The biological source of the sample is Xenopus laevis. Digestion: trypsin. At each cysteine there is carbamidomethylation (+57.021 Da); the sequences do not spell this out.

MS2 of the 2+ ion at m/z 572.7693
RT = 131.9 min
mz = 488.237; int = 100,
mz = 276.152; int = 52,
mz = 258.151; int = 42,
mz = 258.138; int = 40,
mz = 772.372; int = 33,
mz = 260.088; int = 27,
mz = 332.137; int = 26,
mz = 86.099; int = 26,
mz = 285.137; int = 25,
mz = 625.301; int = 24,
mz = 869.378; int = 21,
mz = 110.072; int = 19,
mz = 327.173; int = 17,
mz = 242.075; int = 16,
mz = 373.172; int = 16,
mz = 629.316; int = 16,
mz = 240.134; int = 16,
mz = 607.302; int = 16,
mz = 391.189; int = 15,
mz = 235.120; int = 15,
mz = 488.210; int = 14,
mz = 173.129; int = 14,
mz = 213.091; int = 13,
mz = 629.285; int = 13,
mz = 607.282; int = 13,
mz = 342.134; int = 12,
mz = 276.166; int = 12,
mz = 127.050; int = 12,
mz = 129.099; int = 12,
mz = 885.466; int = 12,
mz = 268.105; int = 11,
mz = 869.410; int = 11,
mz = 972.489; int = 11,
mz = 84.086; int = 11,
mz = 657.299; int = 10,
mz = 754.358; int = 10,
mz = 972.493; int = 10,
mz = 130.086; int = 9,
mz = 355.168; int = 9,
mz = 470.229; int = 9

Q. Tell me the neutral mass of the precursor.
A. The calculation (m/z − 1.00728) × 2 returns 1143.524 Da.

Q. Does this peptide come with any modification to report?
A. No modification to report.

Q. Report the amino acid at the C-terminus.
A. Lysine, written K.

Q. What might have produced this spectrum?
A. GDSLFHPDEK
Probability correct: 0.99

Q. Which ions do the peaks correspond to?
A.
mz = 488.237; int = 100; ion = y4,
mz = 276.152; int = 52; ion = y2,
mz = 258.151; int = 42; ion = y2-H2O,
mz = 258.138; int = 40; ion = unassigned,
mz = 772.372; int = 33; ion = y6,
mz = 260.088; int = 27; ion = b3,
mz = 332.137; int = 26; ion = unassigned,
mz = 86.099; int = 26; ion = imm L/I,
mz = 285.137; int = 25; ion = internal-FH,
mz = 625.301; int = 24; ion = y5,
mz = 869.378; int = 21; ion = b8,
mz = 110.072; int = 19; ion = imm H,
mz = 327.173; int = 17; ion = unassigned,
mz = 242.075; int = 16; ion = b3-H2O,
mz = 373.172; int = 16; ion = b4,
mz = 629.316; int = 16; ion = a6,
mz = 240.134; int = 16; ion = unassigned,
mz = 607.302; int = 16; ion = unassigned,
mz = 391.189; int = 15; ion = y3,
mz = 235.120; int = 15; ion = internal-HP,
mz = 488.210; int = 14; ion = unassigned,
mz = 173.129; int = 14; ion = unassigned,
mz = 213.091; int = 13; ion = internal-PD,
mz = 629.285; int = 13; ion = unassigned,
mz = 607.282; int = 13; ion = y5-H2O,
mz = 342.134; int = 12; ion = internal-PDE,
mz = 276.166; int = 12; ion = unassigned,
mz = 127.050; int = 12; ion = unassigned,
mz = 129.099; int = 12; ion = unassigned,
mz = 885.466; int = 12; ion = y7,
mz = 268.105; int = 11; ion = unassigned,
mz = 869.410; int = 11; ion = unassigned,
mz = 972.489; int = 11; ion = y8,
mz = 84.086; int = 11; ion = unassigned,
mz = 657.299; int = 10; ion = b6,
mz = 754.358; int = 10; ion = b7,
mz = 972.493; int = 10; ion = unassigned,
mz = 130.086; int = 9; ion = y1-NH3,
mz = 355.168; int = 9; ion = b4-H2O,
mz = 470.229; int = 9; ion = y4-H2O

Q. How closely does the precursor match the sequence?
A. Since the calculated m/z is 572.7671, the error works out to +3.8 ppm.

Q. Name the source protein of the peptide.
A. Thyroglobulin type-1 domain-containing protein (XELAEV_18028769mg, A0A974CS18), residues 224 to 233 (not unique: other genes encoding it, 1).

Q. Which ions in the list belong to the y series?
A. y2, y3, y4, y5, y6, y7 and y8.

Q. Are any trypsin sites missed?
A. It has none.